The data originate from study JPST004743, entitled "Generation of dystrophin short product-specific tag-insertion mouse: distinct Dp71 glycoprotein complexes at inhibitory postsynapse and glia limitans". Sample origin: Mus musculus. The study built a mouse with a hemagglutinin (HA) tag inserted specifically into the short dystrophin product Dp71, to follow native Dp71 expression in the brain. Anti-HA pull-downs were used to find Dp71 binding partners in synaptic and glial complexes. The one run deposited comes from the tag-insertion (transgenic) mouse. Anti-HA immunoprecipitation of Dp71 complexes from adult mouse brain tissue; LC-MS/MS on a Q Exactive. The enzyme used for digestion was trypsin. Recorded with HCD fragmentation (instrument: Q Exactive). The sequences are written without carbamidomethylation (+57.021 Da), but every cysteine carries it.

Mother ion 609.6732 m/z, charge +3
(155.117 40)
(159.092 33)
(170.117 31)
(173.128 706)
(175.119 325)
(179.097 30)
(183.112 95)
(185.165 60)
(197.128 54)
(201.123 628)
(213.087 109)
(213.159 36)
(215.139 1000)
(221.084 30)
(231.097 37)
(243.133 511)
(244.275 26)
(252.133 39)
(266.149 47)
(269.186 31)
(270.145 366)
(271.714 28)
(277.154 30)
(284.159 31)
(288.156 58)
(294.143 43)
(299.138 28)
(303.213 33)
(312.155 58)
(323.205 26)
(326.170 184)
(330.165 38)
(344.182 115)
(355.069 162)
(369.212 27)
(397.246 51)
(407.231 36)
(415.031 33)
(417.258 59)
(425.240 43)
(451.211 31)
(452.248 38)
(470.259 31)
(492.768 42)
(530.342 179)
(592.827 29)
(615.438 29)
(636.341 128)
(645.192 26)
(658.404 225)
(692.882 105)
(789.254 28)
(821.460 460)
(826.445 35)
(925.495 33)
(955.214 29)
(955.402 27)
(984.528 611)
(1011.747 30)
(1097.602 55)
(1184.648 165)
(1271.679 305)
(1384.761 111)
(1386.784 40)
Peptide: LETVISSIYYQLNKR
Match probability: 99%
Monoisotopic mass: 1825.9938 Da; Error: +2.2 ppm; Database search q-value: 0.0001; Precursor neutral mass: 1825.998 Da; Order taken from the database: L1-E2
Peak annotations: y1 at 175.119, y2 at 303.213, y3 at 417.258, y4 at 530.342, y5 at 658.404, y6 at 821.460, y7 at 984.528, y7(2+) at 492.768, y8 at 1097.602, y9 at 1184.648, y9(2+) at 592.827, y10 at 1271.679, y10(2+) at 636.341, y11 at 1384.761, y11(2+) at 692.882, b2 at 243.133, b3 at 344.182, b3-H2O at 326.170, b4-H2O at 425.240, a2 at 215.139, internal TV-CO at 173.128, internal TV-H2O at 183.112, internal VI-CO at 185.165, internal TV at 201.123, internal ET-H2O at 213.087, internal VI at 213.159, internal ET at 231.097, internal ISS-H2O at 270.145, internal IY at 277.154, internal ISS at 288.156, internal ETV-H2O at 312.155, internal ETV at 330.165